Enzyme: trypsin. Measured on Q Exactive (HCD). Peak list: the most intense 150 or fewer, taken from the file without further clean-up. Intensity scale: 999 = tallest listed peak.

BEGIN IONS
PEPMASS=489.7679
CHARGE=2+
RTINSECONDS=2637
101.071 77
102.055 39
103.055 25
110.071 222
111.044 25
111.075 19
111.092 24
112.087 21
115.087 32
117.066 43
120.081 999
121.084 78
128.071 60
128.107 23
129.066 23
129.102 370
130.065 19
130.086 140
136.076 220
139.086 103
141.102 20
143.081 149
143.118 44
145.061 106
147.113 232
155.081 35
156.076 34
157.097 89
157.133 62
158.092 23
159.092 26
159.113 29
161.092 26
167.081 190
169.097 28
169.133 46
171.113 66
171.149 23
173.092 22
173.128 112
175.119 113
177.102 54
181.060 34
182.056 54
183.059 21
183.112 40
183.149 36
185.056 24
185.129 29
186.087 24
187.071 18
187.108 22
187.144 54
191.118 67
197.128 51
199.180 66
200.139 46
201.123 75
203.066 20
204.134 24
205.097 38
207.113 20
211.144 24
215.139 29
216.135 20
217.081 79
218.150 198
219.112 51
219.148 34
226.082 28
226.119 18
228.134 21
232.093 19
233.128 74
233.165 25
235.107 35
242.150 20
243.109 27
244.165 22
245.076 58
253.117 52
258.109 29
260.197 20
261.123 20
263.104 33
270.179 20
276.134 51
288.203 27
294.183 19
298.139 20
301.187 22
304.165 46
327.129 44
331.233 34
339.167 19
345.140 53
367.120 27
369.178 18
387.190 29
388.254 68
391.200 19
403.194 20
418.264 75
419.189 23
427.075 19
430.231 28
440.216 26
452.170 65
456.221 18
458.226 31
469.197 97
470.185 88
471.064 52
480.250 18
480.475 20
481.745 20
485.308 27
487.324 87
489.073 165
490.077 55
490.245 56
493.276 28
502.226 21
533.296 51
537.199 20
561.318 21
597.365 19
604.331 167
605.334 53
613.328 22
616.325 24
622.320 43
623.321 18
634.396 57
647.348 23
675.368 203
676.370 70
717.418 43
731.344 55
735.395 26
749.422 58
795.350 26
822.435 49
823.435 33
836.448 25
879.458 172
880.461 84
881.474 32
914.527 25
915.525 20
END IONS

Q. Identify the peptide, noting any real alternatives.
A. VGFAADSIAK
How sure: high, 99%

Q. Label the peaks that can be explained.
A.
ion	m/z
imm(F)	120.08
a2	129.10
y1	147.11
y7	675.37
y2	218.15
y9	879.46
y6	604.33
internal AA	143.08
y1-NH3	130.09
b2-H2O	139.09
b2	157.10
y9+i	880.46
imm(F)+i	121.08
y4	418.26
y2-NH3	201.12
y7+i	676.37
internal FA-CO	191.12
internal IA-CO	157.13
internal GF-CO	177.10
internal AADS	345.14
y6+i	605.33
y5	533.30
internal FA	219.11
internal GFA	276.13
y8	822.44
y2-H2O	200.14
b3	304.17
internal GF	205.10
y3	331.23
y8+i	823.44
internal AA-CO	115.09
internal AAD	258.11
internal IA	185.13
internal ADSI	387.19
internal DS-H2O	185.06
internal DS	203.07
internal AD	187.07

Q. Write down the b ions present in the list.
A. b2 and b3.

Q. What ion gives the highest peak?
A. At m/z 120.081 the ion is imm(F), which denotes the immonium ion of phenylalanine.